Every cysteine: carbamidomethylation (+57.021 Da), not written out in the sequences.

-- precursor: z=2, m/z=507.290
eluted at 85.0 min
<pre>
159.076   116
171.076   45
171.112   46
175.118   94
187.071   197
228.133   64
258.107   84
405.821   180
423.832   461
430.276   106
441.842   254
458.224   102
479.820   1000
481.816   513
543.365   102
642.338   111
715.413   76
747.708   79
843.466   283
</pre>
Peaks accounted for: 171.112: b2; 175.118: y1; 228.133: b3; 430.276: y4; 543.365: y5; 715.413: y7; 843.466: y9
Putative peptide: AVGAGDIAALR, near certain, 99%
Modified residues: none
Elemental formula: C43H76N14O14
Explained intensity: 20%
Cleavages seen: 6 of 10
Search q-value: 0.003
Measured neutral mass: 1012.565 Da
Termini: one end was not made by the enzyme

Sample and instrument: Two marine Synechococcus strains, an oceanic isolate (clade II) and a coastal isolate (clade CB5), were acclimated in semi-continuous triplicate cultures to iron-replete or iron-limited conditions at 27°C and 30°C to study how warming and iron limitation jointly shape physiology and the proteome. Proteomes were compared between temperature and iron treatments within each strain. Recorded for this sample: organism: Synechococcus sp; material: cells; medium: Aquil synthetic seawater. The proteins underwent trypsin digestion. MS used: Q Exactive.